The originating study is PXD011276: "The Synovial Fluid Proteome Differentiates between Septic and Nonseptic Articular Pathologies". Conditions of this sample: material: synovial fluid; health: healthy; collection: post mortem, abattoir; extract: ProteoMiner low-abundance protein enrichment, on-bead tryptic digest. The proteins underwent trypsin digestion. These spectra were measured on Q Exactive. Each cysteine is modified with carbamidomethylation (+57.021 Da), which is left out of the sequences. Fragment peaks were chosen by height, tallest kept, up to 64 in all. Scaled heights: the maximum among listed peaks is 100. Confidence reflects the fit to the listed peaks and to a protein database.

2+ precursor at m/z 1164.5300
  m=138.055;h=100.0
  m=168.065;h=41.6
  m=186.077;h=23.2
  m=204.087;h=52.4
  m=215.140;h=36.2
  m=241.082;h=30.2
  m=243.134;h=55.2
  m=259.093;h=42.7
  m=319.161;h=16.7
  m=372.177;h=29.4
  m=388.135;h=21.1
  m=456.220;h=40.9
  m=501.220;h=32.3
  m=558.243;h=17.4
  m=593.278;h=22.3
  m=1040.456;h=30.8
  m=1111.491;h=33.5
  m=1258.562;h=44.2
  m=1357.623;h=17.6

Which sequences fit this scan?
IEEELGDNAVFAGENFHHGDK
Match probability: 0.99
Alternative assignments: none found

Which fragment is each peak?
b2 243.134
y11 1258.562
int EE 259.093
y4 456.220
a2 215.140
y10 1111.491
b4 501.220
y9 1040.456
int EE-H2O 241.082
b3 372.177
y5 593.278
int EEE 388.135
y12 1357.623
y3 319.161

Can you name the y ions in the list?
y3, y4, y5, y9, y10, y11 and y12.

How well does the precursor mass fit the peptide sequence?
Expected m/z 1164.5300; deviation 0.0 ppm.

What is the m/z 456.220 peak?
The peak at m/z 456.220 is the ion y4, which here means the last 4 residues (HGDK), charge 1+.